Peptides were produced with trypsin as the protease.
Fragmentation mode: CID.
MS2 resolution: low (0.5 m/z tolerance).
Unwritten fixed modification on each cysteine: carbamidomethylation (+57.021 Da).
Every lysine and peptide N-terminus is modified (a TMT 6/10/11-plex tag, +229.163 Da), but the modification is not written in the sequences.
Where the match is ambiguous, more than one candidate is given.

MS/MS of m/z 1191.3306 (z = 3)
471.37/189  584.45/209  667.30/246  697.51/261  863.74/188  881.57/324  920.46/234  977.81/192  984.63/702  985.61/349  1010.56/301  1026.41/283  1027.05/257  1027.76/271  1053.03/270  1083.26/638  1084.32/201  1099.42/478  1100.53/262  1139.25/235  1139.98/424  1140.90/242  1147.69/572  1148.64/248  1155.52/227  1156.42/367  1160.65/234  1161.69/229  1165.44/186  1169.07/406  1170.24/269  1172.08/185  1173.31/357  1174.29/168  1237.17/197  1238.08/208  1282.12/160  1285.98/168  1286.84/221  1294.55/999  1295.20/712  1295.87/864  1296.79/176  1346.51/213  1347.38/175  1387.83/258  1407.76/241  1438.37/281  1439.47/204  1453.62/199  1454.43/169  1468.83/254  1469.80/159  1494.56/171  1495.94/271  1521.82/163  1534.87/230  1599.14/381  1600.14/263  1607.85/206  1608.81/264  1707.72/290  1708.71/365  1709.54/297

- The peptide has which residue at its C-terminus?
  It is lysine (K).

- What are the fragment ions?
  [(471.37, "b2"), (584.45, "b3"), (667.30, "y3"), (697.51, "b4"), (863.74, "b13(2+) or y20(3+)"), (881.57, "y5"), (984.63, "b7"), (985.61, "b7 iso1"), (1010.56, "y6"), (1027.05, "b17(2+)"), (1053.03, "y16(2+)"), (1083.26, "b18(2+)"), (1139.98, "b19(2+)"), (1147.69, "y7"), (1148.64, "y7 iso1"), (1237.17, "y19(2+)"), (1282.12, "b21(2+)"), (1294.55, "y20(2+) or y8"), (1346.51, "b22(2+)"), (1387.83, "y22(2+) or b23-H2O(2+)"), (1407.76, "y9"), (1438.37, "y23(2+)"), (1453.62, "b24(2+)"), (1468.83, "b11"), (1469.80, "b11 iso1"), (1534.87, "b25(2+)"), (1599.14, "b26(2+)"), (1607.85, "y26(2+)")]

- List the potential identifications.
    QLLLTADDRVNPCIGGVILFHETLYQK (99%)

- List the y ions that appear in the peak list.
  y3, y5, y6, y7, y9, y16, y19, y23 and y26.